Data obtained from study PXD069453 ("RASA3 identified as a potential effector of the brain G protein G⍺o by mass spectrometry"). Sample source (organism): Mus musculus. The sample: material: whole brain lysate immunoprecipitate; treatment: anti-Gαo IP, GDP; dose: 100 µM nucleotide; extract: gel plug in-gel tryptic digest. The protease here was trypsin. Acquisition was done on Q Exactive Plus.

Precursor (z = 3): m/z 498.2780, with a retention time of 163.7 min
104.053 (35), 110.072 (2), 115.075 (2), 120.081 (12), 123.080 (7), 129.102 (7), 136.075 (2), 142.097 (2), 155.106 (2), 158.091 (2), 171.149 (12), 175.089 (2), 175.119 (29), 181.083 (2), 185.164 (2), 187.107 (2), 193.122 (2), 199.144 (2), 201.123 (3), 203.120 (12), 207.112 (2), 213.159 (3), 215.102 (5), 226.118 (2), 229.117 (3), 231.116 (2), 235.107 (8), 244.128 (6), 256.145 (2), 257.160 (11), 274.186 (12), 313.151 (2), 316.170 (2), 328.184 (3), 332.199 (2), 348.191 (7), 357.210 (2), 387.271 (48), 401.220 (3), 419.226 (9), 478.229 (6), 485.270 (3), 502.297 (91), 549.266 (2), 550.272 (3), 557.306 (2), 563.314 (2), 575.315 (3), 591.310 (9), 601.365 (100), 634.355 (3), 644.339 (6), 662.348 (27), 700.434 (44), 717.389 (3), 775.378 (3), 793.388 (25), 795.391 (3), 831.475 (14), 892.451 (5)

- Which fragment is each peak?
  y1+ +R at 175.12; y2+ +V at 274.19; y3+ +I at 387.27; y4+ +D at 502.30; y5+ +V at 601.37; y6+ +V at 700.43; y7+ +M at 831.48; b2+ +DK at 244.13; b4+ +SF at 478.23; b5+ +L at 591.31; b6+ +A at 662.35; b7+ +M at 793.39; b8+ +V at 892.45; y1-NH3+ at 158.09; y2-NH3+ at 257.16; y4-NH3+ at 485.27; b2-H2O+ at 226.12; b3-H2O+ at 313.15; b6-H2O+ at 644.34; b7-H2O+ at 775.38; a5+ at 563.31; a6+ at 634.36; int. VV-CO at 171.15; int. IV-CO at 185.16; int. VD-CO at 187.11; int. VV at 199.14; int. DI-CO at 201.12; int. MV-CO at 203.12; int. SF-CO at 207.11; int. IV at 213.16; int. VD at 215.10; int. DI at 229.12; int. MV at 231.12; int. SF at 235.11; int. LAM at 316.17; int. VDI at 328.18; int. SFL at 348.19; int. AMVV at 401.22; int. SFLA at 419.23; M immonium at 104.05; F immonium at 120.08

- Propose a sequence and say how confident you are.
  {"DKSFLAMVVDIVR": 0.99}

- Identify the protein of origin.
  Pyridoxal kinase (Pdxk, Q8K183), residues 87 to 99.

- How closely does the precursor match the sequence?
  Theoretical m/z 498.2779; mass error +0.2 ppm.

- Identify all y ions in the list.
  y1, y2, y3, y4, y5, y6 and y7.

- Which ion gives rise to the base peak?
  Assignment for m/z 601.365: y5+, i.e. the last 5 residues (VDIVR), charge 1+.